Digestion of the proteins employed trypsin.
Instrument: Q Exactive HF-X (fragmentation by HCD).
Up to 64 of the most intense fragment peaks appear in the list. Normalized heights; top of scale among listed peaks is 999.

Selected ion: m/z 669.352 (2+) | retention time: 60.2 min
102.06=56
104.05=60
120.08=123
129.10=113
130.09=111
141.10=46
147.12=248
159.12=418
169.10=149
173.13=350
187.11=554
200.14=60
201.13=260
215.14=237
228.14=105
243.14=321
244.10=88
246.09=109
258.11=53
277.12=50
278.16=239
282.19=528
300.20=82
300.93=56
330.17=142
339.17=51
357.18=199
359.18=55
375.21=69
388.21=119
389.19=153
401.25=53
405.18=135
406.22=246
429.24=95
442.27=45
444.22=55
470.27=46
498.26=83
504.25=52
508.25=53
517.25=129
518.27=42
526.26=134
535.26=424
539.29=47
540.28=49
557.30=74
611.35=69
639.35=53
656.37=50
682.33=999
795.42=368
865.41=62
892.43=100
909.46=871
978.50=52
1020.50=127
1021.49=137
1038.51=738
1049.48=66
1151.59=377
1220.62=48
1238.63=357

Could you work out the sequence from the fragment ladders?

The 2+ precursor ion, m/z 669.352, has neutral mass 1336.689 Da.

y ions read from the C-terminal end; the starting point is water plus a proton (19.018):
y1 147.12: +128.10 = K
y2 278.16: +131.04 = M
y3 406.22: +128.06 = Q
y4 535.26: +129.04 = E
y5 682.33: +147.07 = F
y6 795.42: +113.09 = L/I
y7 909.46: +114.04 = N
y8 1038.51: +129.05 = E
y9 1151.59: +113.08 = L/I
y10 1238.63: +87.04 = S
Interval from the last y ion to the full peptide (MH+): 99.07 = V

b ladder, starting at 1.007 for a proton, read from the N-terminus:
b2 187.11: +186.10 = a gap, perhaps S + V
b3 300.20: +113.09 = L/I
b4 429.24: +129.04 = E
b6 656.37: +227.13 = a gap, perhaps A + R, or L/I + N, or Q + V

The matching sequence is VSLENLFEQMK, which has a calculated mass of 1336.670 Da. The masses do not tell L from I, so that choice is not read from the ladders.

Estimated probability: 99%
Identified fragments: y1 at 147.12; y2 at 278.16; y3 at 406.22; y4 at 535.26; y5 at 682.33; y6 at 795.42; y7 at 909.46; y8 at 1038.51; y9 at 1151.59; y10 at 1238.63; b2 at 187.11; b3 at 300.20; b4 at 429.24; b6 at 656.37; y1-18 at 129.10; y1-17 at 130.09; y3-18 at 388.21; y3-17 at 389.19; y4-18 at 517.25; y7-17 at 892.43; y8-18 at 1020.50; y8-17 at 1021.49; y10-18 at 1220.62; b2-18 at 169.10; b3-18 at 282.19; b5-17 at 526.26; b6-17 at 639.35; a2 at 159.12; a4 at 401.25; int. SL-28 at 173.13; int. NL-28 at 200.14; int. SL at 201.13; int. LE-28 at 215.14; int. NL at 228.14; int. LE at 243.14; int. EN at 244.10; int. EQ at 258.11; int. FE at 277.12; int. SLE at 330.17; int. LEN-18 at 339.17; int. LEN at 357.18; int. NLF at 375.21; int. FEQ at 405.18; int. SLEN at 444.22; int. LENL at 470.27; int. ENLF at 504.25; int. LFEQ at 518.27; imm E at 102.06; imm M at 104.05; imm F at 120.08